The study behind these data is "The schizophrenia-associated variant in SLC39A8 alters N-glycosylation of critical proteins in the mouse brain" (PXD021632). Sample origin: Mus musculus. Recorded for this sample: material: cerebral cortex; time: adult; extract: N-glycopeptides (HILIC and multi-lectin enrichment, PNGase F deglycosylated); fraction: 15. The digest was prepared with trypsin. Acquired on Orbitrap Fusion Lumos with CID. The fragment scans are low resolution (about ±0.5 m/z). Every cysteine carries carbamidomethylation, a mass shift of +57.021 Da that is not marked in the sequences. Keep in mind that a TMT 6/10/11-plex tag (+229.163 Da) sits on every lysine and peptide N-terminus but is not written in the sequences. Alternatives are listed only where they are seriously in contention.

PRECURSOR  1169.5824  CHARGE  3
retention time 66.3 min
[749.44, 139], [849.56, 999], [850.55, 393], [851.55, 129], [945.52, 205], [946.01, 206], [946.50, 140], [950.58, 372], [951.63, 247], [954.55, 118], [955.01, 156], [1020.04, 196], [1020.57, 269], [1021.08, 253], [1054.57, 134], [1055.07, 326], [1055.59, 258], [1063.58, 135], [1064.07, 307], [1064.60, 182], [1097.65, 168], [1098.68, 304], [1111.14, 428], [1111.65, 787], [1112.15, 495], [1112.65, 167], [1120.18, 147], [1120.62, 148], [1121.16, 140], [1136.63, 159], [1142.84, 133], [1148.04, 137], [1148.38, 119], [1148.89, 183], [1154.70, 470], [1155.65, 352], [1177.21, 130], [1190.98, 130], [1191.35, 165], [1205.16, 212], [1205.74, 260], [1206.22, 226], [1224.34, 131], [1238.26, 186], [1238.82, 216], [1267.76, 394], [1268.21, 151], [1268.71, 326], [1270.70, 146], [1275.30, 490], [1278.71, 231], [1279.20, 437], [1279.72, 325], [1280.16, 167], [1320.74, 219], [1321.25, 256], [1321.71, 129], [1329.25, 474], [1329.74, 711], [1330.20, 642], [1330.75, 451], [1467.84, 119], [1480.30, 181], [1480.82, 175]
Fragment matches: 849.56 y(6) | 950.58 y(7) | 1097.65 y(8) | 1154.70 y(9) | 1267.76 y(10) | 1467.84 y(12) | 955.01 b(15)(2+) | 1020.57 b(16)(2+) | 1064.07 b(17)(2+) | 1120.62 b(18)(2+) | 1177.21 b(19)(2+) | 1205.74 b(20)(2+) | 1279.20 b(21)(2+) | 1329.74 b(22)(2+) | 1480.30 b(25)(2+) | 1136.63 y(9)-H2O | 850.55 y(6) isotope | 951.63 y(7) isotope | 1155.65 y(9) isotope
Potential peptides:
  GVFHGIENFIN[Deamidated]EASYMSILGM[Oxidation]TPGFGDK 35%
  GVFHGIEN[Deamidated]FINEASYMSILGM[Oxidation]TPGFGDK 35%
  GVFHGIENFINEASYMSILGM[Oxidation]TPGFGDK at M+1 5%